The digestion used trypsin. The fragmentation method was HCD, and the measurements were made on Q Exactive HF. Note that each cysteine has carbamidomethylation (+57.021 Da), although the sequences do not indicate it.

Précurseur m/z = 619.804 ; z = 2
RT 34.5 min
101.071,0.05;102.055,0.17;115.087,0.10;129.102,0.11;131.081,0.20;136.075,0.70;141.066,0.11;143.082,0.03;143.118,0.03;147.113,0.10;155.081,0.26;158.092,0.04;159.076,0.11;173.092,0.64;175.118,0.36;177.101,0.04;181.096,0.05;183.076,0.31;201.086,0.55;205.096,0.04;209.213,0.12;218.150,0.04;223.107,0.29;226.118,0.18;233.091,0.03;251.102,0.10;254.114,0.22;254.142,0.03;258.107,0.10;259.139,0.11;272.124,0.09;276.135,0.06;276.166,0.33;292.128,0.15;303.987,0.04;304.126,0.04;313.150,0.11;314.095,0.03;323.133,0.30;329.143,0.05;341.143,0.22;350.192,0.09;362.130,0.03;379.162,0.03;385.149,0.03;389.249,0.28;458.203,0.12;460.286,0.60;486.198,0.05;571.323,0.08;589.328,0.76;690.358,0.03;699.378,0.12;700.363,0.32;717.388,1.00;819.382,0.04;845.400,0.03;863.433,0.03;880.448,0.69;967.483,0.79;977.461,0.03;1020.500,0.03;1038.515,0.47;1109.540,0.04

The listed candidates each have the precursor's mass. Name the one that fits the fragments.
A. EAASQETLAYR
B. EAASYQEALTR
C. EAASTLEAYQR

B, sequence EAASYQEALTR. Matched b and y ions by option: 7 for A, 11 for B and 7 for C.

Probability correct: 0.99
Explained peaks:
- 101.071: imm Q
- 102.055: a1
- 115.087: int(AA-28)
- 131.081: int(AS-28)
- 136.075: imm Y
- 141.066: int(AS-18)
- 143.082: int(AA)
- 158.092: y1-17
- 159.076: int(AS)
- 173.092: a2
- 175.118: y1
- 183.076: b2-18
- 201.086: b2
- 223.107: int(SY-28)
- 233.091: int(SY-18)
- 251.102: int(SY)
- 254.114: b3-18
- 258.107: int(QE)
- 259.139: y2-17
- 272.124: b3
- 276.166: y2
- 292.128: int(YQ)
- 329.143: int(QEA)
- 341.143: b4-18
- 350.192: y6-18(2+)
- 379.162: int(SYQ)
- 389.249: y3
- 460.286: y4
- 571.323: y5-18
- 589.328: y5
- 699.378: y6-18
- 700.363: y6-17
- 717.388: y6
- 880.448: y7
- 967.483: y8
- 1020.500: y9-18
- 1038.515: y9